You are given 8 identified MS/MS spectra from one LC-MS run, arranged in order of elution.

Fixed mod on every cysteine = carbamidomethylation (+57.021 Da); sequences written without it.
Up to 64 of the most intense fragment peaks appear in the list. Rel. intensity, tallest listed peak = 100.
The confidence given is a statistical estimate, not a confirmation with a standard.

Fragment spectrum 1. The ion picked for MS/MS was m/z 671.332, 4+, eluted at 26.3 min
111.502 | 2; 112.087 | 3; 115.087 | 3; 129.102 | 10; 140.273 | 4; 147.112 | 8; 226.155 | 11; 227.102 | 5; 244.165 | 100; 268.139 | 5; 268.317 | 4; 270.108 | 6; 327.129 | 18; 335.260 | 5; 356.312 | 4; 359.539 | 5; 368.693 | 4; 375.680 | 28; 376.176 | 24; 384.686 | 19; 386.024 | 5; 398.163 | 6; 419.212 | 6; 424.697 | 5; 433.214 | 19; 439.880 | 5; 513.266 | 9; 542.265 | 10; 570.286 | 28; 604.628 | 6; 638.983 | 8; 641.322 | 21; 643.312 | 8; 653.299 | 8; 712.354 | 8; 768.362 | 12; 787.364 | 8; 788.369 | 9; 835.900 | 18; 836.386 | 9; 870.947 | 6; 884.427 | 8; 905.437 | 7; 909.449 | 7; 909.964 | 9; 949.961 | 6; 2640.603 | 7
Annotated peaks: imm. R-NH3 at 112.087; y1-H2O at 129.102; y1 at 147.112; y2-H2O at 226.155; internal EP at 227.102; y2 at 244.165; b2-NH3 at 268.139; internal PGD at 270.108; internal GPGD at 327.129; b6-H2O 2+ at 375.680; b6-NH3 2+ at 376.176; b6 2+ at 384.686; y10-NH3 2+ at 419.212; b7-NH3 2+ at 424.697; b7 2+ at 433.214; y5 at 513.266; b4 at 542.265; y6 at 570.286; y7 at 641.322; b5-H2O at 653.299; y8 at 712.354; b6 at 768.362; b16-H2O 2+ at 905.437; b17 2+ at 949.961
Peptide call: QRQEEPPPGPQRPDQSAAAAGPGDPK selected as M+1 (fairly high)

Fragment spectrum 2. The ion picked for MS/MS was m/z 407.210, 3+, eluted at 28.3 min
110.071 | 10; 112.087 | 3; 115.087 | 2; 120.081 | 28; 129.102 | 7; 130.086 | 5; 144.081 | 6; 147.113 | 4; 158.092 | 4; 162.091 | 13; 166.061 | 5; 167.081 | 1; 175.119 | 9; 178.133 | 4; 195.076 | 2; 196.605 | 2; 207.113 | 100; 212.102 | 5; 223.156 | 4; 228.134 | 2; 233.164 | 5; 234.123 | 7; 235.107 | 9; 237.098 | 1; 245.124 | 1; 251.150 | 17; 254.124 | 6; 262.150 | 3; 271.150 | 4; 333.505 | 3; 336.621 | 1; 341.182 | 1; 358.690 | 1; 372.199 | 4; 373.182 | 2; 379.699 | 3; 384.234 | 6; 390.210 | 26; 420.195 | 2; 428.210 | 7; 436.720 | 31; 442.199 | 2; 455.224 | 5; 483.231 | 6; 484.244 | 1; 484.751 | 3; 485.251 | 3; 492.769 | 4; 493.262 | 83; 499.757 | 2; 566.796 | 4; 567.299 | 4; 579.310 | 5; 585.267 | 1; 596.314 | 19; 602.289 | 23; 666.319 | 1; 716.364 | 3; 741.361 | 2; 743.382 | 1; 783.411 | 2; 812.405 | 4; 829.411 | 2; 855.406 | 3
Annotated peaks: imm. R-NH3 at 112.087; imm. F at 120.081; y1-NH3 at 158.092; y1 at 175.119; a2 at 207.113; internal IN at 228.134; b2 at 235.107; y2-NH3 at 245.124; y2 at 262.150; internal NR at 271.150; y3-H2O at 372.199; y3-NH3 at 373.182; y6 2+ at 379.699; internal INR at 384.234; y3 at 390.210; y7-NH3 2+ at 428.210; y7 2+ at 436.720; internal NRPN[+0.9840] at 483.231; y8-NH3 2+ at 484.751; y8-NH3 2+ iso1 at 485.251; y8 2+ at 493.262; y9 2+ at 566.796; y9 2+ iso1 at 567.299; y5-NH3 at 585.267; y5 at 602.289; y6-NH3 at 741.361; b7-H2O at 812.405; y7-NH3 at 855.406
Peptide call: SFINRPN[+0.9840]QSR (high)

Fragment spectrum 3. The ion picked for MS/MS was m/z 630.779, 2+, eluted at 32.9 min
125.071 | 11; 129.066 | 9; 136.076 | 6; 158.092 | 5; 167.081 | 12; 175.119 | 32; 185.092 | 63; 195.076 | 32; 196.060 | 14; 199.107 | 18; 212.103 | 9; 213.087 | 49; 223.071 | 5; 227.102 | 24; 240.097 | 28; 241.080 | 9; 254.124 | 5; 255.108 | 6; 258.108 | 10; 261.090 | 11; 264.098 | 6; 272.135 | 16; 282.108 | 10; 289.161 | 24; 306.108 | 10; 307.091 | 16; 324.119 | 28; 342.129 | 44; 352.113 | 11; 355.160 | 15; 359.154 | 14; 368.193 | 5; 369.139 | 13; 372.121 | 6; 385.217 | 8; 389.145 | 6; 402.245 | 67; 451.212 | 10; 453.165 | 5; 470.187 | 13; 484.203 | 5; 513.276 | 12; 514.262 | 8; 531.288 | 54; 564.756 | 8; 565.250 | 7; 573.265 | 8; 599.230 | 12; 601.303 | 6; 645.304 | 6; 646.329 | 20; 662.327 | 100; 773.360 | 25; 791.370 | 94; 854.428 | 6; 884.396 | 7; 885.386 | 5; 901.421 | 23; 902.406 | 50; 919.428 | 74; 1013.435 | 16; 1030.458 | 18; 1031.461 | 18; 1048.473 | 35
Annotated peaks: y1-NH3 at 158.092; y1 at 175.119; a2 at 185.092; b2-H2O at 195.076; internal PE-CO at 199.107; b2 at 213.087; internal PE at 227.102; internal EQ-H2O at 240.097; internal EQ at 258.108; internal Q[+0.9840]M at 261.090; y2-NH3 at 272.135; y2 at 289.161; b3-H2O at 324.119; b3 at 342.129; internal PEQ at 355.160; y3-NH3 at 385.217; internal QQ[+0.9840]M at 389.145; y3 at 402.245; y7-H2O 2+ at 451.212; b4-NH3 at 453.165; b4 at 470.187; internal PEQQ[+0.9840] at 484.203; y4-H2O at 513.276; y4-NH3 at 514.262; y4 at 531.288; y9-NH3 2+ at 564.756; y9 2+ at 573.265; b5 at 599.230; y5-NH3 at 645.304; y5 at 662.327; y6-H2O at 773.360; y6 at 791.370; y7-H2O at 901.421; y7-NH3 at 902.406; y7 at 919.428; y8-H2O at 1030.458; y8-H2O iso1 at 1031.461; y8 at 1048.473
Peptide call: DPEQQ[+0.9840]MELNR (high)

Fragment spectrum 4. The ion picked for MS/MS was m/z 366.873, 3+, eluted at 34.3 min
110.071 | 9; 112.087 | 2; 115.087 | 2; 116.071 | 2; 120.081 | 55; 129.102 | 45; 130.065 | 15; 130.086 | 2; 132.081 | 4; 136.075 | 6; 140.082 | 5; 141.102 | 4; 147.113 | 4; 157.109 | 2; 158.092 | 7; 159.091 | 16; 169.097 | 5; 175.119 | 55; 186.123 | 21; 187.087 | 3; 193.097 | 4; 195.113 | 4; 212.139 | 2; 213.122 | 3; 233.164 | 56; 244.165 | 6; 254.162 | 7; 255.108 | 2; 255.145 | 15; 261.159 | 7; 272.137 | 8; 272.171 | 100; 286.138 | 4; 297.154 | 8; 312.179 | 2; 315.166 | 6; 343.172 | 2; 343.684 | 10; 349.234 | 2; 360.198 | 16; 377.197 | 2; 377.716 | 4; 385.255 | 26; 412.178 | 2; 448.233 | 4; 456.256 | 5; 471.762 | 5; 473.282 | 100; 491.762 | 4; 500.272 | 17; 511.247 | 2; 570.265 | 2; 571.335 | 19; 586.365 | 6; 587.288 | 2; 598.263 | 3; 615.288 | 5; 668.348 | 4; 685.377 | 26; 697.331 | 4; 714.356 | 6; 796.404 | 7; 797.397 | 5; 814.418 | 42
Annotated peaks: imm. R-NH3 at 112.087; a2 at 129.102; y1-H2O at 157.109; y1-NH3 at 158.092; imm. W at 159.091; y1 at 175.119; internal GK at 186.123; y2-H2O at 254.162; y2-NH3 at 255.145; y2 at 272.171; internal GKE-H2O at 297.154; internal GKE at 315.166; y3 at 385.255; y7 2+ at 471.762; y8-NH3 2+ at 491.762; y8 2+ at 500.272; b5-NH3 at 511.247; y4 at 571.335; y5-NH3 at 668.348; y5 at 685.377; b6-NH3 at 697.331; b6 at 714.356; y6-H2O at 796.404; y6-NH3 at 797.397; y6 at 814.418
Peptide call: VGKENWLPR (high)

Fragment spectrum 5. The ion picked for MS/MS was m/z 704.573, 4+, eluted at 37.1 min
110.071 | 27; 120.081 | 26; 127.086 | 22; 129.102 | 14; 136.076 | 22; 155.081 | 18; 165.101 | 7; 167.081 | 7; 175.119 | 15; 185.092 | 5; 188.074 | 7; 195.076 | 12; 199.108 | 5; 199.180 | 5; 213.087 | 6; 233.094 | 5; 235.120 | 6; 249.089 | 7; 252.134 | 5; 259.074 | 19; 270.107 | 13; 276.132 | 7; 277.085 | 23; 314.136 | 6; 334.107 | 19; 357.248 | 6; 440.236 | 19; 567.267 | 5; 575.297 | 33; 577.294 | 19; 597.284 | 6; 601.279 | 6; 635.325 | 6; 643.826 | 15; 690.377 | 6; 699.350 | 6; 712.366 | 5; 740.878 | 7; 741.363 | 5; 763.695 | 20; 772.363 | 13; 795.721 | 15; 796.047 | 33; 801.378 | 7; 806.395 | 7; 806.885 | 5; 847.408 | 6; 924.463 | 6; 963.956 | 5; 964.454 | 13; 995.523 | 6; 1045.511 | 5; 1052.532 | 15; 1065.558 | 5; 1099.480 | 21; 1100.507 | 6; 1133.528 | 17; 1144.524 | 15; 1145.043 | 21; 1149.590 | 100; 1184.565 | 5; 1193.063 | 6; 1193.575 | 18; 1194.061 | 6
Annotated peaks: imm. H at 110.071; imm. F at 120.081; internal GP-CO at 127.086; imm. Y at 136.076; internal GP at 155.081; y1 at 175.119; internal PT at 199.108; b2-CH4SO at 213.087; internal HP at 235.120; a2 at 249.089; internal GPP at 252.134; b2-H2O at 259.074; b3-CH4SO at 270.107; b2 at 277.085; b3 at 334.107; y3 at 440.236; y10 2+ at 575.297; y4 at 577.294; y11-NH3 2+ at 635.325; y11 2+ at 643.826; y5 at 690.377; y12 2+ at 712.366; y13 2+ at 740.878; y21 3+ at 795.721; y14 2+ at 806.395; y15-NH3 2+ at 847.408; y7 at 924.463; y17 2+ at 963.956; y8 at 995.523; y9 at 1052.532; y20 2+ at 1144.524; y10 at 1149.590; y21-NH3 2+ at 1184.565; y21 2+ at 1193.063
Peptide call: M[+15.9949]EGPPPTYSEVMGHHPGASFLHHQR (high)

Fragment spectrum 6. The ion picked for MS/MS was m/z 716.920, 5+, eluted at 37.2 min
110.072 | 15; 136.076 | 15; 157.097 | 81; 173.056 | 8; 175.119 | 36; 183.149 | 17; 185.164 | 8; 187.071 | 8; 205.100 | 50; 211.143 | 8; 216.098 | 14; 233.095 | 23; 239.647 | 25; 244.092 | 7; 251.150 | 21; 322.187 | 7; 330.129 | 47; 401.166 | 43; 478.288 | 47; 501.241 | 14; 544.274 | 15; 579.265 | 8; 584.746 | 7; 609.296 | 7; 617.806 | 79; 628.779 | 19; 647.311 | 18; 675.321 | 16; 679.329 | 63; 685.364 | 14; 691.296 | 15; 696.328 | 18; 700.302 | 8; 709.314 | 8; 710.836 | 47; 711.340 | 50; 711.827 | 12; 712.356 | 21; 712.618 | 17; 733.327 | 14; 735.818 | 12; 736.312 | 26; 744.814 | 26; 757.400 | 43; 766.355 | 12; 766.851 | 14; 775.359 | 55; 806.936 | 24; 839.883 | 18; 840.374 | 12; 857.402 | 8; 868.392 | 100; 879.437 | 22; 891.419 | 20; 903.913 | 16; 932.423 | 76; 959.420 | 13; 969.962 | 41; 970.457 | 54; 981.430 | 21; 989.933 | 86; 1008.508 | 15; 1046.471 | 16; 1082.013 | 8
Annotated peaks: imm. H at 110.072; internal DG at 173.056; y1 at 175.119; internal GE at 187.071; a2 at 205.100; internal TN at 216.098; b2 at 233.095; y3 2+ at 239.647; internal NE at 244.092; internal EEA at 330.129; y3 at 478.288; internal TNER at 501.241; y9 2+ at 544.274; y15 3+ at 579.265; y10-NH3 2+ at 609.296; y10 2+ at 617.806; y11 2+ at 675.321; b12-H2O 2+ at 700.302; y12 2+ at 710.836; y12 2+ iso1 at 711.340; b6 at 733.327; b13-H2O 2+ at 735.818; b13-NH3 2+ at 736.312; b13 2+ at 744.814; y13-H2O 2+ at 766.355; y13-NH3 2+ at 766.851; y13 2+ at 775.359; y14 2+ at 839.883; y15 2+ at 868.392; y16 2+ at 903.913; y17 2+ at 932.423; b8 at 959.420; y18-NH3 2+ at 981.430; y18 2+ at 989.933; y19 2+ at 1046.471
Peptide call: TMTNERPEENTNAIDGAGEEADFHQASADFRR selected as M+1 (fairly high)

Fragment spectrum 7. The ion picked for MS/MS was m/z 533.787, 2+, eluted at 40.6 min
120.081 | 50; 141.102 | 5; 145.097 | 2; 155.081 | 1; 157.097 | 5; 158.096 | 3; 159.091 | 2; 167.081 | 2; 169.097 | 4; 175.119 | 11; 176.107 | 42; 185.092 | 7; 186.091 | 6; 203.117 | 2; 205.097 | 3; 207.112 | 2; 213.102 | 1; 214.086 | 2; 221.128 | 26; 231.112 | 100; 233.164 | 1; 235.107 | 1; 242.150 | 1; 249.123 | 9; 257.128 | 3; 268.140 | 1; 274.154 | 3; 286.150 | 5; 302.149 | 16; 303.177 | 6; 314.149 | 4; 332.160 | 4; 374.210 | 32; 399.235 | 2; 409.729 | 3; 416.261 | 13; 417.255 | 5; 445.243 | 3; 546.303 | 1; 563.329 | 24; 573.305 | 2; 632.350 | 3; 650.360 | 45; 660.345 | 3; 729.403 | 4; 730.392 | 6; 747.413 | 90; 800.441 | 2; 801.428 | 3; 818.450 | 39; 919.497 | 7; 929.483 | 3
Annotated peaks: imm. F at 120.081; internal AP-CO at 141.102; internal PS-CO at 157.097; internal PS-H2O at 167.081; internal AP at 169.097; y1 at 175.119; internal PS at 185.092; internal SF-CO at 207.112; a2 at 221.128; b2-H2O at 231.112; internal SF at 235.107; internal IQ at 242.150; b2 at 249.123; y2-NH3 at 286.150; b3-H2O at 302.149; y2 at 303.177; internal PSF-H2O at 314.149; internal PSF at 332.160; y6 2+ at 374.210; y3-NH3 at 399.235; y7 2+ at 409.729; y3 at 416.261; internal PSFI at 445.243; y4-NH3 at 546.303; y4 at 563.329; internal PSFIQ at 573.305; y5-H2O at 632.350; y5 at 650.360; y6-H2O at 729.403; y6-NH3 at 730.392; y6 at 747.413; y7-H2O at 800.441; y7-NH3 at 801.428; y7 at 818.450; y8 at 919.497
Peptide call: FTAPSFIQR (high)

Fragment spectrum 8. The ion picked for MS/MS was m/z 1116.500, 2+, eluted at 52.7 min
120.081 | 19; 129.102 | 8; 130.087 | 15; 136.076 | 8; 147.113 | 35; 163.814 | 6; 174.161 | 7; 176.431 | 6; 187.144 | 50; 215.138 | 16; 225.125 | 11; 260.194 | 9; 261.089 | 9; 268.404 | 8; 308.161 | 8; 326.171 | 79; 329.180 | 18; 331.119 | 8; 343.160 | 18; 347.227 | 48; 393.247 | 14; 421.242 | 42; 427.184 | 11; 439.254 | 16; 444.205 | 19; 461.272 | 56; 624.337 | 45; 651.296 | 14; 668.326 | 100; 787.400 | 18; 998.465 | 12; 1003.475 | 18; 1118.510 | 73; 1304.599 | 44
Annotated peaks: y1-H2O at 129.102; y1-NH3 at 130.087; imm. Y at 136.076; y1 at 147.113; internal IT-CO at 187.144; internal IT at 215.138; b2 at 225.125; y2 at 260.194; internal ME at 261.089; b3-H2O at 308.161; b3 at 326.171; internal TLN at 329.180; internal LND at 343.160; y3 at 347.227; b4-H2O at 421.242; b4 at 439.254; y4 at 461.272; y5 at 624.337; b6-NH3 at 651.296; b6 at 668.326; y6 at 787.400; y8 at 1003.475; y9 at 1118.510; y11 at 1304.599
Peptide call: [-17.0265]-QITLNDMESVDSEYYNSLK (high)

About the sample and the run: Biological source: Homo sapiens. The protease used was trypsin. Frag. method: HCD.